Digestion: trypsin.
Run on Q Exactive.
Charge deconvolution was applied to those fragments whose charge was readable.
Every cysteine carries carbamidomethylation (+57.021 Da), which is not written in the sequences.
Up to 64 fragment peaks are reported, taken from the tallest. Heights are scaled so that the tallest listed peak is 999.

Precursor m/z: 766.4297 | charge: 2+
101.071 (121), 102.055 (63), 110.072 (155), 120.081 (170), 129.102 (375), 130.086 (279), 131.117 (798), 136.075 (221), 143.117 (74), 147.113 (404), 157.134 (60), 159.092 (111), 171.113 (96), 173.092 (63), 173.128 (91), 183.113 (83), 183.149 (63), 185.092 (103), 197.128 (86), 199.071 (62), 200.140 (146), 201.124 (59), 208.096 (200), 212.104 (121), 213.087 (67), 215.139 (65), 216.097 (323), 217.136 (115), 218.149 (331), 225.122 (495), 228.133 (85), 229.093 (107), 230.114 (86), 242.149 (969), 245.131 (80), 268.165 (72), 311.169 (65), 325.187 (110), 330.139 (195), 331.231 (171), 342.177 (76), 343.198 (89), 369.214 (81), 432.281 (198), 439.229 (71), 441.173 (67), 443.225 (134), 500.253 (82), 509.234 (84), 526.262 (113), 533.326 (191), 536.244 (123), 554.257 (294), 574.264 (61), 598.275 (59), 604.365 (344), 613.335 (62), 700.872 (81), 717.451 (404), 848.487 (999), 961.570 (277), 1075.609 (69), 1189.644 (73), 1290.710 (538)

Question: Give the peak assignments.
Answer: 848.487 = y8+, 242.149 = b2+, 1290.710 = y12+, 225.122 = b2-NH3+, 147.113 = y1+, 717.451 = y7+, 129.102 = y1-H2O+, 604.365 = y6+, 218.149 = y2+, 216.097 = int TN, 554.257 = b5-NH3+, 130.086 = y1-NH3+, 961.570 = y9+, 432.281 = y4+, 330.139 = int TNN, 533.326 = y5+, 331.231 = y3+, 200.140 = y2-H2O+, 443.225 = int TNNI, 212.104 = int QT-H2O, 101.071 = imm(Q), 217.136 = int IM-CO, 325.187 = b3-H2O+, 229.093 = int NN, 343.198 = b3+, 230.114 = int QT, 197.128 = int TL-H2O, 228.133 = int NI, 700.872 = y13-H2O++, 245.131 = int IM, 342.177 = int NNI, 1189.644 = y11+, 439.229 = b4-H2O+, 1075.609 = y10+, 215.139 = int TL, 173.092 = int AT, 201.124 = y2-NH3+

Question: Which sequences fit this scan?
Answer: IQTNNIMLATTLAK
P(correct): 0.99

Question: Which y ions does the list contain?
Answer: y1, y2, y3, y4, y5, y6, y7, y8, y9, y10, y11 and y12.